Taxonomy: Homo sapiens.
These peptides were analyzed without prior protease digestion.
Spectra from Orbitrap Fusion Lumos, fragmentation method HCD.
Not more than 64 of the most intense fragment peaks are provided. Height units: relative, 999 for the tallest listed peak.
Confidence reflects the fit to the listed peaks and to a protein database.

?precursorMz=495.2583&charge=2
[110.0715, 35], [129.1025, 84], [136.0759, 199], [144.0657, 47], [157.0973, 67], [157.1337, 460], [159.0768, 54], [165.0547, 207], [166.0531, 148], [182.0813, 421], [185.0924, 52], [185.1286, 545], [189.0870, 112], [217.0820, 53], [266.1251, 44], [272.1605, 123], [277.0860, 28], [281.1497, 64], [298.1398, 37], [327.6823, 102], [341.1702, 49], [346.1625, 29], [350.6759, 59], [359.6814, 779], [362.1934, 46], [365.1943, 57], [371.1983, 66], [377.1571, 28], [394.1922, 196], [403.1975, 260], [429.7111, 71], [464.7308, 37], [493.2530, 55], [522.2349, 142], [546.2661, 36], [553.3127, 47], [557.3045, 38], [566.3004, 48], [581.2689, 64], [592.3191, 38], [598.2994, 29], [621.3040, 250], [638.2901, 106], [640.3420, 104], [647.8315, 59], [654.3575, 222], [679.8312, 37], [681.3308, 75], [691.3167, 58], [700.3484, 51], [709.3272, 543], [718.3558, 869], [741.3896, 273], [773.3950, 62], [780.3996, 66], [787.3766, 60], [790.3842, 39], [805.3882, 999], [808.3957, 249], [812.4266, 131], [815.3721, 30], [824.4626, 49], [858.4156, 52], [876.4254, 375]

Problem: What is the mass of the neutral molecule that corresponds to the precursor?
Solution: From (m/z − 1.00728) × 2 we get 988.502 Da.

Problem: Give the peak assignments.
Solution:
y1: 166.05
y4: 522.23
y5: 621.30
y6: 718.36
y6^2+: 359.68
y7: 805.39
y7^2+: 403.20
y8: 876.43
b2: 185.13
b3: 272.16
b8: 824.46
y2-H2O: 277.09
y5-CH4SO: 557.30
y6-CH4SO: 654.36
y6-H2O: 700.35
y6-CH4SO^2+: 327.68
y6-H2O^2+: 350.68
y7-CH4SO: 741.39
y7-H2O: 787.38
y7-CH4SO^2+: 371.20
y7-H2O^2+: 394.19
y8-CH4SO: 812.43
y8-H2O: 858.42
y8-H2O^2+: 429.71
a2: 157.13
int(SP-CO): 157.10
int(AS): 159.08
int(SP): 185.09
int(PVRAE): 553.31

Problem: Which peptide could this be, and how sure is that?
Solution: LASPVRAEM[+15.9949] - confident, 99%
Apparently also in the isolation window: DTVQHGAVY, 2+, precursor 495.24. Ions: y1 182.08, b2 217.08, y2 281.15, y5 546.27, b5 581.27, b6 638.29, b7 709.33, y7 773.40, b8 808.40